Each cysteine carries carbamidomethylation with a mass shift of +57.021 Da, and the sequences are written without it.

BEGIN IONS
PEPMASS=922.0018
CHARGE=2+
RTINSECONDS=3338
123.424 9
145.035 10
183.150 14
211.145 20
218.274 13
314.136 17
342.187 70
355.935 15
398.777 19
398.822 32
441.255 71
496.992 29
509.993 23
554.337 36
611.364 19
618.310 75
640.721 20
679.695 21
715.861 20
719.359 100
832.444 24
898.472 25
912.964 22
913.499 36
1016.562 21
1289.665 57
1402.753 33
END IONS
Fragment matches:
618.310 → y6
719.359 → y7
832.444 → y8
1016.562 → y10
1289.665 → y13
1402.753 → y14
211.145 → b2
342.187 → b3
441.255 → b4
554.337 → b5
611.364 → b6
898.472 → b9
183.150 → a2
913.499 → p-NH3++
First choice: PLMVLGSQ[Deamidated]ALLTPTSADK
Chance of being right: 0.99
Lower-ranked matches: n/a
Theoretical neutral mass: 1841.9809 Da | Precursor error: +4.4 ppm | Matched intensity: 70% | Bond coverage: 10 of 17 | Protein: 2-hydroxyacyl-CoA lyase 2 (ILVBL, A1L0T0) | Position in protein: 286-303 | Species: Homo sapiens | Order taken from the database: P1-L2, S7-Q8, P13-K18

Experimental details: The biological source of the sample is Homo sapiens. The sample was digested using trypsin. Acquired with HCD fragmentation.